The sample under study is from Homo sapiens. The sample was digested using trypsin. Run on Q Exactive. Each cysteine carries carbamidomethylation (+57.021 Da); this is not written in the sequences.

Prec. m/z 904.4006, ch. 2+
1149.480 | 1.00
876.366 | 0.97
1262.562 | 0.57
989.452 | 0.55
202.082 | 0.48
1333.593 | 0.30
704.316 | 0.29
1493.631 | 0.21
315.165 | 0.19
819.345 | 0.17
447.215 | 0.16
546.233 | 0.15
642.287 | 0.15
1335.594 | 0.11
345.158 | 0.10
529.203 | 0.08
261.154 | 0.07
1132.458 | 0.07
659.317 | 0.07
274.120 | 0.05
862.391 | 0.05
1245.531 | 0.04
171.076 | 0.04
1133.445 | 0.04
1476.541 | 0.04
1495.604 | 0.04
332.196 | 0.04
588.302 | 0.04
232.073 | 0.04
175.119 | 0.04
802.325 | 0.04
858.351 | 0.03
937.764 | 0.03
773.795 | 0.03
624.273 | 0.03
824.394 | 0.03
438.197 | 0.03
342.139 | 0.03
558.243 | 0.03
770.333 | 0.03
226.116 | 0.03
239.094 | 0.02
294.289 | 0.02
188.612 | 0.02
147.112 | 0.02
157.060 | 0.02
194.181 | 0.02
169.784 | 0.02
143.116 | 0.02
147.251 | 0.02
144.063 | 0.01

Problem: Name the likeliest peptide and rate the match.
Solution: SNLCALCIGDEQGENK
Confidence: near certain, 99%

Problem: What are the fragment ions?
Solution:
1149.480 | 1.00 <y10>
876.366 | 0.97 <y8>
1262.562 | 0.57 <y11>
989.452 | 0.55 <b9>
202.082 | 0.48 <b2>
1333.593 | 0.30 <y12>
704.316 | 0.29 <y6>
1493.631 | 0.21 <y13>
315.165 | 0.19 <b3>
819.345 | 0.17 <b7>
447.215 | 0.16 <y4>
546.233 | 0.15 <b5>
642.287 | 0.15 <b6-NH3>
1335.594 | 0.11 <n/a>
345.158 | 0.10 <int(LCA)>
529.203 | 0.08 <b5-NH3>
261.154 | 0.07 <y2>
1132.458 | 0.07 <y10-NH3>
659.317 | 0.07 <b6>
274.120 | 0.05 <int(LC)>
862.391 | 0.05 <n/a>
1245.531 | 0.04 <y11-NH3>
171.076 | 0.04 <n/a>
1133.445 | 0.04 <n/a>
1476.541 | 0.04 <n/a>
1495.604 | 0.04 <n/a>
332.196 | 0.04 <n/a>
588.302 | 0.04 <n/a>
232.073 | 0.04 <int(CA)>
175.119 | 0.04 <n/a>
802.325 | 0.04 <b7-NH3>
858.351 | 0.03 <y8-H2O>
937.764 | 0.03 <n/a>
773.795 | 0.03 <n/a>
624.273 | 0.03 <n/a>
824.394 | 0.03 <n/a>
438.197 | 0.03 <n/a>
342.139 | 0.03 <n/a>
558.243 | 0.03 <n/a>
770.333 | 0.03 <n/a>
226.116 | 0.03 <n/a>
239.094 | 0.02 <n/a>
294.289 | 0.02 <n/a>
188.612 | 0.02 <n/a>
147.112 | 0.02 <y1>
157.060 | 0.02 <n/a>
194.181 | 0.02 <n/a>
169.784 | 0.02 <n/a>
143.116 | 0.02 <n/a>
147.251 | 0.02 <n/a>
144.063 | 0.01 <n/a>

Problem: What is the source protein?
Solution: Lactotransferrin (LTF, P02788), residues 520 to 535.

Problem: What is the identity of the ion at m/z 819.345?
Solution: The signal at m/z 819.345 is annotated b7: the first 7 residues (SNLCALC), charge 1+.

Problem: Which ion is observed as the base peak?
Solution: Ion: y10. m/z: 1149.480. Corresponds to the last 10 residues (CIGDEQGENK), charge 1+.